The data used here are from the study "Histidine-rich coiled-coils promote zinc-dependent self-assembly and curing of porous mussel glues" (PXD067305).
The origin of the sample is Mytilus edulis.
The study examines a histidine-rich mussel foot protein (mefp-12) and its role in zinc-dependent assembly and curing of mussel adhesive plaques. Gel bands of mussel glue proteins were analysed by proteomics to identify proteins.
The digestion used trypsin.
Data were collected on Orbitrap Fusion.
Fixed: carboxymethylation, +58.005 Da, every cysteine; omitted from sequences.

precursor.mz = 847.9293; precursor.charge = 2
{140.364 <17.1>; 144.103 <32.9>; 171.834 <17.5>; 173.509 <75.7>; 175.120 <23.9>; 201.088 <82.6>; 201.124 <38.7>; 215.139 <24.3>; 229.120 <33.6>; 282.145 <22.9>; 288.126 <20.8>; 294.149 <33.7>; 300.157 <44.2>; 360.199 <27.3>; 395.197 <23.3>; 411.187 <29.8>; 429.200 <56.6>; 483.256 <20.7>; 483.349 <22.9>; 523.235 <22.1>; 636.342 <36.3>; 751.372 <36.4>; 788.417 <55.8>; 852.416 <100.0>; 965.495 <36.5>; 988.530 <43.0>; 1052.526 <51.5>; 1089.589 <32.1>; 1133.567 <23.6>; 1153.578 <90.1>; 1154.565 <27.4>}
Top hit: Q[Deamidated]VAELTSITDQLTM[Oxidation]K (confident)
Mods: deamidation on Q1 and oxidation on M14 | Calculated mass: 1693.8444 Da | Explained intensity: 74% | Organism: Mytilus edulis | Precursor neutral mass: 1693.844 Da
Assigned peaks:
852.42 y7
1153.58 y10
201.09 internal AE
429.20 b4
788.42 y7-CH4SO
1052.53 y9
300.16 b3
988.53 y9-CH4SO
201.12 a2
965.50 y8
751.37 y6
636.34 y5
294.15 y2
229.12 b2
1089.59 y10-CH4SO
411.19 b4-H2O
215.14 internal LT
395.20 y3
282.15 b3-H2O
483.26 y8 2+